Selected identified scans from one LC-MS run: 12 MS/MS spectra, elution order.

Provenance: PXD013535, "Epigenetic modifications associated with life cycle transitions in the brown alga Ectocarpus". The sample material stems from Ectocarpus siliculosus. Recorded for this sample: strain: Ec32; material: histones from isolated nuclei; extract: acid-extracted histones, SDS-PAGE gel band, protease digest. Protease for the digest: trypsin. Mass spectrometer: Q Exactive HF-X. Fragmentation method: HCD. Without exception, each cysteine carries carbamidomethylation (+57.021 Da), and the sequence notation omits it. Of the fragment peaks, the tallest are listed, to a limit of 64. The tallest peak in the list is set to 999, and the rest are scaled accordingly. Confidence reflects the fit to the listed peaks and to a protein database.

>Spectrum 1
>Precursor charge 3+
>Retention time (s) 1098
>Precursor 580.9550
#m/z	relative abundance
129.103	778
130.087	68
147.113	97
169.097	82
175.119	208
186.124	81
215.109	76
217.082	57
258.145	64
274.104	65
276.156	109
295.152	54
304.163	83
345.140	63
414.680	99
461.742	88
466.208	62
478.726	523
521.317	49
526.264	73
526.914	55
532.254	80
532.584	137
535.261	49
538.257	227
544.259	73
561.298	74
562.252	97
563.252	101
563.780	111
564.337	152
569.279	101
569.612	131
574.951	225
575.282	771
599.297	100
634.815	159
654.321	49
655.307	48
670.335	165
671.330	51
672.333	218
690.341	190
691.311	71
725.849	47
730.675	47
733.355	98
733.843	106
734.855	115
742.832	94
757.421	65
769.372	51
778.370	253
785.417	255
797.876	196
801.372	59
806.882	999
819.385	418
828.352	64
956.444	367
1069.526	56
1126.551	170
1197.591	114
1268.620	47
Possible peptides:
* KGSEAAAGIHEEREEK [0.99]
Bond coverage: 14 of 15
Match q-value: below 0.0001
From protein: Small nuclear ribonucleoprotein-associated protein (SmB, D7G689)
Position in protein: 55-70
Order taken from the database: R13-E14
Fragment matches:
y1-H2O+	129.103
y1-NH3+	130.087
y1+	147.113
b2-NH3+	169.097
b2+	186.124
int(SE)	217.082
y2-H2O+	258.145
int(GSE)	274.104
y2+	276.156
int(GSEA)	345.140
b10++	461.742
y7++	478.726
b11++	526.264
y15+++	538.257
y4+	561.298
y9++	563.780
parent-H2O+++	574.951
parent-NH3+++	575.282
y10++	599.297
y11++	634.815
b8-H2O+	654.321
b8-NH3+	655.307
y12++	670.335
b8+	672.333
y5+	690.341
y13-H2O++	725.849
b14++	733.355
y13++	734.855
a9+	757.421
y14-H2O++	769.372
y14++	778.370
b9+	785.417
b15++	797.876
y6-H2O+	801.372
y15++	806.882
y6+	819.385
y7+	956.444
y8+	1069.526
y9+	1126.551
y10+	1197.591
y11+	1268.620

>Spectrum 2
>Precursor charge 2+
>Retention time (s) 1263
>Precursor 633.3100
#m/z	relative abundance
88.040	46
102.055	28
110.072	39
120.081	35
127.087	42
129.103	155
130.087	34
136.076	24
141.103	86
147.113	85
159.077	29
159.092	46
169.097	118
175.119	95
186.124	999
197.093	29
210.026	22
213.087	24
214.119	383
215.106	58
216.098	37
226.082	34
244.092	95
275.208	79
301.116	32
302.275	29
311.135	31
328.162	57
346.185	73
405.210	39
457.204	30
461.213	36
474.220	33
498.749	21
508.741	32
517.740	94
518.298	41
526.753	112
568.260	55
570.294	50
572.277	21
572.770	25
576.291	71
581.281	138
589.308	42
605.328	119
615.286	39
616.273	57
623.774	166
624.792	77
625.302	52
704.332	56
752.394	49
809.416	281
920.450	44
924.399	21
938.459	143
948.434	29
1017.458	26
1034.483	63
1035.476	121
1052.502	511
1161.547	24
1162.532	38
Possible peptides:
* NVNEGFSGGEKK [0.99]
Bond coverage: 9 of 11
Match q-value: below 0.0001
From protein: Uncharacterized protein ycf16 (ycf16, D1J705)
Position in protein: 148-159
Order taken from the database: G8-E10
Fragment matches:
immonium E	102.055
immonium F	120.081
y1-H2O+	129.103
y1-NH3+	130.087
y1+	147.113
a2+	186.124
b2-NH3+	197.093
b2+	214.119
int(NE-CO)	216.098
int(NE-H2O)	226.082
int(NE)	244.092
y2+	275.208
int(NEG)	301.116
b3-NH3+	311.135
b3+	328.162
y8++	405.210
b4+	457.204
y5+	518.298
y10++	526.753
y11++	576.291
y6+	605.328
parent-NH3++	624.792
y7+	752.394
y8+	809.416
y9-H2O+	920.450
y9+	938.459
y10-H2O+	1034.483
y10-NH3+	1035.476
y10+	1052.502

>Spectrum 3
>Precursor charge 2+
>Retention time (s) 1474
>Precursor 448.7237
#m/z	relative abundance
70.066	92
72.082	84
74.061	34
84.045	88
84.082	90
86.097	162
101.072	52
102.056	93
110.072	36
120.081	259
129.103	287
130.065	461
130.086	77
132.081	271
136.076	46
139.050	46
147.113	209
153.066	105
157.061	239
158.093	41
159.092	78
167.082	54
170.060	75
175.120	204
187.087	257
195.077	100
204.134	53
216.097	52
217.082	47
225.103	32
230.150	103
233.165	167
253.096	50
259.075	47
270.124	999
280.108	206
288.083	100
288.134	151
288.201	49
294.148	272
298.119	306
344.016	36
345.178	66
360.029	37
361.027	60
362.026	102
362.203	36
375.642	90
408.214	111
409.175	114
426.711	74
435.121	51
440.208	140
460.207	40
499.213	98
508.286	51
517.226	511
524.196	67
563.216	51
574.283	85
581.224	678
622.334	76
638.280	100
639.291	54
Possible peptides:
* TRDMFAR [0.90]
Bond coverage: 2 of 6
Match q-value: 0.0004
From protein: 60S ribosomal protein L21 (Esi_0015_0162, D8LFN3)
Position in protein: 11-17
Order taken from the database: T1-R2, D3-A6
Fragment matches:
a1+	74.061
immonium F	120.081
y1-NH3+	158.093
y1+	175.120
parent-NH3++	440.208
y5+	639.291

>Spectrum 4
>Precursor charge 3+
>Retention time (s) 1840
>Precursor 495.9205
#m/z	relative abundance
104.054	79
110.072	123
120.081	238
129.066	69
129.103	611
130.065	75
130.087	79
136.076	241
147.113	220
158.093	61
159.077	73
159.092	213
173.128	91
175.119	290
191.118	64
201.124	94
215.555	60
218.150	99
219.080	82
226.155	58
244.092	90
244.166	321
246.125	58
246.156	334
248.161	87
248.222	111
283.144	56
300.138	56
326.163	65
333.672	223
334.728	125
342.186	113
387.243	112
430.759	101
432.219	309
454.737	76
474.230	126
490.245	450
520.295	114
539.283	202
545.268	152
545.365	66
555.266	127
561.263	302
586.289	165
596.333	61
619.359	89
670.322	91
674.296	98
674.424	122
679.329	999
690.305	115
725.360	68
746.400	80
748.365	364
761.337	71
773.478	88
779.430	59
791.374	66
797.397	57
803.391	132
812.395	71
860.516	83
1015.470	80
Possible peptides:
* KWRPDLEEGEAR [0.99]
Bond coverage: 9 of 11
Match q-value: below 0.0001
From protein: Proteasome subunit beta (Psb4, D8LRR1)
Position in protein: 180-191
Order taken from the database: P4-D5, G9-E10
Fragment matches:
b2++	158.093
immonium W	159.092
y1+	175.119
y2+	246.156
b5-NH3++	333.672
b5++	342.186
y4+	432.219
b7-NH3++	454.737
parent-NH3+++	490.245
int(WRPD)	555.266
y5+	561.263
y10++	586.289
y11-H2O++	670.322
y11++	679.329
y6+	690.305
y7+	803.391
y9+	1015.470
Looks chimeric with: SRTEAESWYQTK (3+), giving y1+ 147.113, y2+ 248.161, b4+ 474.230, y4+ 539.283, b5+ 545.268, y5+ 725.360, b7+ 761.337, y6+ 812.395

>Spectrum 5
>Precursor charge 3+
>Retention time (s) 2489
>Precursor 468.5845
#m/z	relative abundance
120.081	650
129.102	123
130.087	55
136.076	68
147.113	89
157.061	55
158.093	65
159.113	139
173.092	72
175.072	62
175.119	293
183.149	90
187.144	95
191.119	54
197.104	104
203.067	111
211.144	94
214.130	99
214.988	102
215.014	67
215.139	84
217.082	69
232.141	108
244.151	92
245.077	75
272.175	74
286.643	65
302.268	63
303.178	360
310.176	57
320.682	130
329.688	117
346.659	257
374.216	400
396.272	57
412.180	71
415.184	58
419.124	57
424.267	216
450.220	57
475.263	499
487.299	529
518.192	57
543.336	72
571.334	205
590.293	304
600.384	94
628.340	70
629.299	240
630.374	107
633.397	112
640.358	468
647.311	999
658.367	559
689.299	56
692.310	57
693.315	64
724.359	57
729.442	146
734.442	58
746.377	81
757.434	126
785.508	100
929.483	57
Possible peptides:
* GRPIFSVGDTAAGR [0.99]
Bond coverage: 11 of 13
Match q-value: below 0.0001
From protein: NAD(P)-binding domain-containing protein (Esi_0120_0054, D7FIH3)
Position in protein: 818-831
Order taken from the database: G1-R2, P3-I4
Fragment matches:
immonium F	120.081
y1-NH3+	158.093
int(TA)	173.092
y1+	175.119
int(PI-CO)	183.149
b2-NH3+	197.104
int(PI)	211.144
b2+	214.130
int(DT)	217.082
y2+	232.141
y6-H2O++	286.643
y3+	303.178
b6-H2O++	320.682
b6++	329.688
y4+	374.216
a4+	396.272
b4+	424.267
y5+	475.263
b5+	571.334
y6+	590.293
y7-H2O+	629.299
a6+	630.374
b6-H2O+	640.358
y7+	647.311
b6+	658.367
a7+	729.442
y8+	746.377
b7+	757.434
b9+	929.483

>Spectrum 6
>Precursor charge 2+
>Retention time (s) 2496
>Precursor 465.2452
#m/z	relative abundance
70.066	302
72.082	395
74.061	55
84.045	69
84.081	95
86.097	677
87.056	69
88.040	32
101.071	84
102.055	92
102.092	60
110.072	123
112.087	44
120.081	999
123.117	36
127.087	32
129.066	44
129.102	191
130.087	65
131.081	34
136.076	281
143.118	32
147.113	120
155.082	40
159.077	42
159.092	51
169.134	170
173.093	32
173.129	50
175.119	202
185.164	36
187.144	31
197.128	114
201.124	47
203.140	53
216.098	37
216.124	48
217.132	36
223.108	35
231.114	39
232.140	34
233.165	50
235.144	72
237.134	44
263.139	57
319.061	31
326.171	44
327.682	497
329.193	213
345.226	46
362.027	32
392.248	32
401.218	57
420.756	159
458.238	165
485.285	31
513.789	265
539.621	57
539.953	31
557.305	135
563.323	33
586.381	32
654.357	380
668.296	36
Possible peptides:
* GAFPVEPGR [0.99]
Bond coverage: 7 of 8
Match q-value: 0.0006
From protein: Glutathione S-transferase (GST, D8LH91)
Position in protein: 131-139
Order taken from the database: G1-A2
Fragment matches:
immonium P	70.066
immonium V	72.082
immonium E-H2O	84.045
a2+	101.071
immonium E	102.055
immonium R-NH3	112.087
immonium F	120.081
int(PG-CO)	127.087
b2+	129.066
int(PG)	155.082
int(PV-CO)	169.134
y1+	175.119
int(PV)	197.128
y2+	232.140
int(PVE)	326.171
y6++	327.682
y3+	329.193
y7++	401.218
y4+	458.238
y5+	557.305
y6+	654.357

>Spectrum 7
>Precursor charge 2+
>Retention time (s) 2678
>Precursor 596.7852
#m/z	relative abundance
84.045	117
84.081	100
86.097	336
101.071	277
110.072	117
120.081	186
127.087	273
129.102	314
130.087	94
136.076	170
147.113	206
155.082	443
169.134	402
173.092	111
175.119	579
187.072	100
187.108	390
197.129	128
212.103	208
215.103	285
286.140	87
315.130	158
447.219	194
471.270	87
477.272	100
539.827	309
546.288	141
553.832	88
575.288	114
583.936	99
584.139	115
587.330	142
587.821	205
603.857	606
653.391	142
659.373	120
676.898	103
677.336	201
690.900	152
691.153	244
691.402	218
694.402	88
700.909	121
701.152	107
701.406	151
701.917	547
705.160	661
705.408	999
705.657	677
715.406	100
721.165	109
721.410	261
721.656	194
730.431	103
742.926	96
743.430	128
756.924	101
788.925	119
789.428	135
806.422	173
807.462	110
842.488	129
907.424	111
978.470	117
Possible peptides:
* DVATEGGLSGMR [0.90]
Bond coverage: 4 of 11
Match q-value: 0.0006
From protein: Initiation factor eIF3 g subunit (EIF3g, D8LTT6)
Position in protein: 230-241
Order taken from the database: D1-V2, T4-E5, G6-M11
Fragment matches:
immonium E-H2O	84.045
immonium L/I	86.097
y1+	175.119
a2+	187.108
b2+	215.103
b3+	286.140
y7+	677.336
y9+	907.424
y10+	978.470
Looks chimeric with: ADQAFLVGQDK (2+), giving y1+ 147.113, b2+ 187.072, b3+ 315.130, y4+ 447.219, y5+ 546.288, y6+ 659.373

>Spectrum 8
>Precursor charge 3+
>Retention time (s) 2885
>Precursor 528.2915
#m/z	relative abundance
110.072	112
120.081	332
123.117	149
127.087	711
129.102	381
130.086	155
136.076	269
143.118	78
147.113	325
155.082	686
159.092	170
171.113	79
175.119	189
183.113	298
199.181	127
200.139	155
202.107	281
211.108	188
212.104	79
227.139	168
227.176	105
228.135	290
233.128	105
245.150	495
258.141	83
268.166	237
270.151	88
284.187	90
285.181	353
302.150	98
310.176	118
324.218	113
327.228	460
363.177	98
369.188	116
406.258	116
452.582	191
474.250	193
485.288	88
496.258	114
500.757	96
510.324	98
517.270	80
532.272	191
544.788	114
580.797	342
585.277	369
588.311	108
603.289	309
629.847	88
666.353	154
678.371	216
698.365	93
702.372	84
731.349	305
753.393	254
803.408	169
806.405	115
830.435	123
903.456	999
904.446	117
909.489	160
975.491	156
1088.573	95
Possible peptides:
* LNPGILATHQEYVK [0.99]
Bond coverage: 8 of 13
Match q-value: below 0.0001
From protein: fructose-bisphosphate aldolase (Esi_0138_0072, D7FJY2)
Position in protein: 192-205
Order taken from the database: L1-N2, G4-I5, Q10-V13
Fragment matches:
immonium H	110.072
y1-H2O+	129.102
y1-NH3+	130.086
immonium Y	136.076
y1+	147.113
a2+	200.139
b2-NH3+	211.108
b2+	228.135
y12+++	452.582
y9++	544.788
y11++	629.847
y5+	666.353
y12++	678.371
y6+	803.408
y7+	904.446
y8+	975.491
y9+	1088.573
Looks chimeric with: RVAM(ox)EAGVSGLWYK (3+), giving y2+ 310.176, b4+ 474.250, y3+ 496.258, b5+ 603.289, b7+ 731.349, y6+ 753.393, y8+ 909.489

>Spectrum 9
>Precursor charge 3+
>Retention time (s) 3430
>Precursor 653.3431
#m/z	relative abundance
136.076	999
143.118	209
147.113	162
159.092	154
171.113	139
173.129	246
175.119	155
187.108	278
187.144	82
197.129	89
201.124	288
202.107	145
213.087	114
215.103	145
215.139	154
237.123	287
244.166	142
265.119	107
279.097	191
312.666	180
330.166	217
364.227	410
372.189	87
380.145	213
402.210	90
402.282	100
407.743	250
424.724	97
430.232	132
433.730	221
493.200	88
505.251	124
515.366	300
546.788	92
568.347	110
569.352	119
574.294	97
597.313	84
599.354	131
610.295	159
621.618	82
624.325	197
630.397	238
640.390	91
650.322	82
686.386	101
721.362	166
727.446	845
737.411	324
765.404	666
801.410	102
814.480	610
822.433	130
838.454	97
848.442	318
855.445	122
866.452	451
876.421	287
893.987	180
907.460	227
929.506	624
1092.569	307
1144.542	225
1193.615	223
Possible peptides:
* SRGFGFITYDSPDIVRK [0.99]
Bond coverage: 10 of 16
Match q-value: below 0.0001
From protein: RNA-binding protein, putative (Esi_0208_0011, D7FQT7)
Position in protein: 215-231
Order taken from the database: S1-G5, F6-I7, V15-R16
Fragment matches:
immonium Y	136.076
y1+	147.113
int(IT-CO)	187.144
int(IT-H2O)	197.129
int(PD)	213.087
int(IT)	215.139
int(TY-CO)	237.123
int(TY)	265.119
int(YD)	279.097
y6++	364.227
int(TYD)	380.145
y3+	402.282
y7++	407.743
b8-H2O++	424.724
b8++	433.730
b5+	505.251
y4+	515.366
y9++	546.788
y10++	597.313
y5+	630.397
y6+	727.446
a7+	737.411
b7+	765.404
y7+	814.480
a8+	838.454
b8-H2O+	848.442
b8+	866.452
y8+	929.506
y9+	1092.569
b10+	1144.542
y10+	1193.615

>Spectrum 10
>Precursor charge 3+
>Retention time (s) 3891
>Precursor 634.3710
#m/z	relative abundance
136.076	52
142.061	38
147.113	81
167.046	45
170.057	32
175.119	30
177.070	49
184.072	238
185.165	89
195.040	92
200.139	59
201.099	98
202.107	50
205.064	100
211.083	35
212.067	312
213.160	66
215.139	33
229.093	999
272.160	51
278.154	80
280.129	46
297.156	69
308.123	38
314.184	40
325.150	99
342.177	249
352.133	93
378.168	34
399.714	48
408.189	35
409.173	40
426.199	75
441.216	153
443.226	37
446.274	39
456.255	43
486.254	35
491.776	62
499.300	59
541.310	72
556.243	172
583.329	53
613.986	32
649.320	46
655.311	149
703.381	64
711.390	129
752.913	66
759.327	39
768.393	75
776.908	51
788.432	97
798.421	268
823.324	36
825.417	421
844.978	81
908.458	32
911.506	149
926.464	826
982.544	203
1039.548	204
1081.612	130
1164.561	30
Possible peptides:
* VIIAVGGRPVIPDDVPGAR [0.90]
Bond coverage: 6 of 18
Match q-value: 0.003
From protein: Thioredoxin reductase (Esi_0051_0039, D7G3G5)
Position in protein: 155-173
Order taken from the database: V1-I2, G6-D14, V15-A18
Fragment matches:
y1+	175.119
a2+	185.165
b2+	213.160
y5+	499.300
y14++	703.381
y15++	752.913
y16++	788.432
y17++	844.978
Looks chimeric with: NNITGLVDYMK (2+), giving y1+ 147.113, b2+ 229.093, y2+ 278.154, b3+ 342.177, y3+ 441.216, b4+ 443.226, y4+ 556.243, y5+ 655.311, y6+ 768.393, y7+ 825.417, y8+ 926.464, y9+ 1039.548

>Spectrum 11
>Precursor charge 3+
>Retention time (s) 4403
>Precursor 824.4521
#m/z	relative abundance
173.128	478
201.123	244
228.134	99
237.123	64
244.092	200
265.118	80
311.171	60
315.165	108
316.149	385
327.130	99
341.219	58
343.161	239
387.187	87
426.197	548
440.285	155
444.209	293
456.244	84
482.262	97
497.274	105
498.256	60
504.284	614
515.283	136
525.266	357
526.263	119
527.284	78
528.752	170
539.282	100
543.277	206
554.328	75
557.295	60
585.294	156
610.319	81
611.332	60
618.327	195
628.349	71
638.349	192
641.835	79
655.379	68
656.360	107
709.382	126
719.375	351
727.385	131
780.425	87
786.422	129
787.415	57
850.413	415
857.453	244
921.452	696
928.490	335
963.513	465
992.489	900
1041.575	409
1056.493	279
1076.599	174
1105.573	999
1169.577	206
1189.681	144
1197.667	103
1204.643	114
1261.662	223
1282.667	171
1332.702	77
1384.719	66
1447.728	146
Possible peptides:
* ERPSGTVVDDIIILPEEAVYKK [0.90]
Bond coverage: 5 of 21
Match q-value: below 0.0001
From protein: Pru domain-containing protein (Esi_0214_0017, D7FRG2)
Position in protein: 68-89
Order taken from the database: E1-D10, P15-K22
Fragment matches:
y8++	482.262
b10++	528.752
b11++	585.294
b12++	641.835
y8+	963.513
b10+	1056.493
y9+	1076.599
b11+	1169.577
y10+	1189.681
b12+	1282.667
Looks chimeric with: TVDAGVLAAMTNPM(ox)LK (2+), giving b2+ 201.123, b3+ 316.149, b4+ 387.187, b5+ 444.209, y4+ 504.284, b6+ 543.277, y5+ 618.327, b7+ 656.360, y6+ 719.375, y7+ 850.413, y8+ 921.452, y9+ 992.489, y10+ 1105.573, y11+ 1204.643, y12+ 1261.662, y13+ 1332.702, y14+ 1447.728

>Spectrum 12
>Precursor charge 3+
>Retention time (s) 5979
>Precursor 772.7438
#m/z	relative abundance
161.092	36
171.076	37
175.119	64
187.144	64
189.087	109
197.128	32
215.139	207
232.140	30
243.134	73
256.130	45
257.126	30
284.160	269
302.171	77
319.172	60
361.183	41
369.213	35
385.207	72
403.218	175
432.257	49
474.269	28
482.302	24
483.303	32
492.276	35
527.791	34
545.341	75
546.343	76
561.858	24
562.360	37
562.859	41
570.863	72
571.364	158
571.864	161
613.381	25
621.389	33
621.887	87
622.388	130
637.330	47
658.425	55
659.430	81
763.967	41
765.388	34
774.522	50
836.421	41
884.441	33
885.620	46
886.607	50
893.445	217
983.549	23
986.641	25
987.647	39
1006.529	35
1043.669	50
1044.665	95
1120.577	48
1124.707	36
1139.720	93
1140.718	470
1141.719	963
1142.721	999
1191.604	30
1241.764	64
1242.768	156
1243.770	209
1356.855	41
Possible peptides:
* LEITNEALVAAANLGAQYIADR [0.90]
Bond coverage: 12 of 21
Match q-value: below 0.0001
From protein: ATP-dependent Clp protease ATP-binding subunit clpA homolog (clpC, D1J7B8)
Position in protein: 390-411
Order taken from the database: L1-E2, I3-V9, A20-D21
Fragment matches:
y1+	175.119
a2+	215.139
b2+	243.134
y5++	319.172
y3+	361.183
y4+	474.269
y5+	637.330
y6+	765.388
y7+	836.421
y8+	893.445
b9+	983.549
y9+	1006.529
y10+	1120.577
y11+	1191.604
Looks chimeric with: STITPGTILILLSGR (2+), giving b2+ 189.087, y2+ 232.140, b3+ 302.171, b4+ 403.218, y4+ 432.257, y5+ 545.341, y6+ 658.425, y11+ 1139.720